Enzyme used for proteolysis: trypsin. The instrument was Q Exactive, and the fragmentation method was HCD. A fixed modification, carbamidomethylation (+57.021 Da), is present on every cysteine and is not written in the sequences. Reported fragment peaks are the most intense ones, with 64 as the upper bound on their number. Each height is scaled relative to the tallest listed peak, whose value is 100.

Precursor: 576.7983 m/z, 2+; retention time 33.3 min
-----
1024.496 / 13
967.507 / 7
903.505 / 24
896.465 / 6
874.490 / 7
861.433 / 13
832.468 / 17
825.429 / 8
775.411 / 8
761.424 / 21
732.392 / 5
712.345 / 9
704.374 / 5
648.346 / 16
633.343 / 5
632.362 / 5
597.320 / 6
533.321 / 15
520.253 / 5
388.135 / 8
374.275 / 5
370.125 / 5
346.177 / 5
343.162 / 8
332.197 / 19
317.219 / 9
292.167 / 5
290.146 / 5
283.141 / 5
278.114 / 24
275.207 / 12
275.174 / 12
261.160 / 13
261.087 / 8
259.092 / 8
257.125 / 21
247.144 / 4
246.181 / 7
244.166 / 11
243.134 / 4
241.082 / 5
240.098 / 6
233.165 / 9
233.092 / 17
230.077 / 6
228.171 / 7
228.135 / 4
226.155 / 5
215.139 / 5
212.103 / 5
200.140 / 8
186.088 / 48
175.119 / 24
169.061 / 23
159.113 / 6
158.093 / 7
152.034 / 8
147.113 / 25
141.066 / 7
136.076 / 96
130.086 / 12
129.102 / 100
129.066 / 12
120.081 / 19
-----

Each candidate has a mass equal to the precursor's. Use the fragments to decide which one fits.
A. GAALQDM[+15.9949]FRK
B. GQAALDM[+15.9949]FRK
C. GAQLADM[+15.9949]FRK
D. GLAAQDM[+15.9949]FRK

The answer is B, GQAALDM[+15.9949]FRK.

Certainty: 99%
Ion assignments: 129.102 y1-H2O, 186.088 b2, 147.113 y1, 903.505 y8-CH4SO, 169.061 b2-NH3, 257.125 b3, 120.081 Imm-F, 832.468 y7-CH4SO, 648.346 y5-CH4SO, 533.321 y4-CH4SO, 130.086 y1-NH3, 712.345 y5, 825.429 y6, 158.093 a2, 967.507 y8, 896.465 y7, 240.098 b3-NH3, 597.320 y4